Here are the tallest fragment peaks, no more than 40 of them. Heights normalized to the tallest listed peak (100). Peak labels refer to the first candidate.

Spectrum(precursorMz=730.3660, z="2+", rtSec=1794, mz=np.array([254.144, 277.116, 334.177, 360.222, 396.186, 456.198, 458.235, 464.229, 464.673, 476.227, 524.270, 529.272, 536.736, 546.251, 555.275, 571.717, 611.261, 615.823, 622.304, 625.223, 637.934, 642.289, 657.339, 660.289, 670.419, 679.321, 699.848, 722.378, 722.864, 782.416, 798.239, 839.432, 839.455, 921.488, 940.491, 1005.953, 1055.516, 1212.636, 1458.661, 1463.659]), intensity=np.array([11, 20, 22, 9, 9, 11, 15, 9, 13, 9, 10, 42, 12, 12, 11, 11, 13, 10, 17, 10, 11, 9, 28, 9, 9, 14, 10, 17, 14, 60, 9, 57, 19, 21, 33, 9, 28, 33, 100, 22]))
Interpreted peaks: {"y4": 458.235, "y5": 529.272, "y8": 782.416, "y9": 839.432, "y10": 940.491, "y11": 1055.516, "b3": 334.177, "y12-NH3^2": 555.275, "b7-H2O": 660.289}
Candidate: FSVADTGPGVAPDAR (near certain, 99%)
Modified residues: none; Calculated mass: 1458.7103 Da; Protein's organism: Caulobacter vibrioides; Order not shown by the fragments: F1-V3, P8-V10, P12-R15

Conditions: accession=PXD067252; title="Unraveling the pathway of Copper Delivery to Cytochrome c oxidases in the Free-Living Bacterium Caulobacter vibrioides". The sample under study is from Caulobacter vibrioides NA1000. Sample details: strain: NA1000; material: whole cells. Proteins were subjected to digestion with trypsin. Measured on timsTOF Pro.